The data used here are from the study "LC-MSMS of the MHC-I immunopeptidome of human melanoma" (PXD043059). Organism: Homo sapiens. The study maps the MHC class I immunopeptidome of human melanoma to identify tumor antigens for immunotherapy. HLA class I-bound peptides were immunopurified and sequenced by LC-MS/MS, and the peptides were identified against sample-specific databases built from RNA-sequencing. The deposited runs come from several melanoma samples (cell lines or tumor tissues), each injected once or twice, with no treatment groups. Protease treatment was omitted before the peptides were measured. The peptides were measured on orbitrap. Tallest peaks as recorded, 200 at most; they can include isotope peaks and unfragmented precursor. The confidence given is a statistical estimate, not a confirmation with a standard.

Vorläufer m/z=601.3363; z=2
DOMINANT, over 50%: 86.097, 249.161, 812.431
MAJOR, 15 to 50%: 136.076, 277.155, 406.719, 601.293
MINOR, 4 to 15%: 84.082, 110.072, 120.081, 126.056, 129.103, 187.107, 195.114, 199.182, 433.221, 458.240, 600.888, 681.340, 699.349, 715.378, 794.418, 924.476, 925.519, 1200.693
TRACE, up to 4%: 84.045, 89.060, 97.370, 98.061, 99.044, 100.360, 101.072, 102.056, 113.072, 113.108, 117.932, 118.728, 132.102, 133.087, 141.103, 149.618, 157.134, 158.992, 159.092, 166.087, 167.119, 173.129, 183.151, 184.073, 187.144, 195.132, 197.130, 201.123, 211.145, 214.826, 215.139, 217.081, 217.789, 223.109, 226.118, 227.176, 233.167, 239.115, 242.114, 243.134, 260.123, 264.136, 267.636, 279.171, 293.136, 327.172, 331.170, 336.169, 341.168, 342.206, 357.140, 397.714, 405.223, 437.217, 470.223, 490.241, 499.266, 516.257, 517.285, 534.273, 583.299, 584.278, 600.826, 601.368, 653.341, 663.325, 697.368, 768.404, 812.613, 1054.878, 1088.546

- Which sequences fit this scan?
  {"LYIPPTHTFL": "99%"}

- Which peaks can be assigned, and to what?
  86.097: imm(L/I); 110.072: imm(H); 120.081: imm(F); 132.102: y1; 136.076: imm(Y); 167.119: internal PP-CO; 183.151: internal IP-CO; 195.114: internal PP; 211.145: internal IP; 239.115: internal TH; 249.161: a2; 277.155: b2; 279.171: y2; 336.169: internal PTH; 397.714: y7-H2O^2; 406.719: y7^2; 433.221: internal PPTH; 437.217: internal PTHT; 499.266: y4-H2O; 681.340: internal PPTHTF; 697.368: y6-H2O; 715.378: y6; 794.418: y7-H2O; 812.431: y7; 925.519: y8

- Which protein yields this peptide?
  Sialidase-3 (NEU3, Q9UQ49), residues 30 to 39.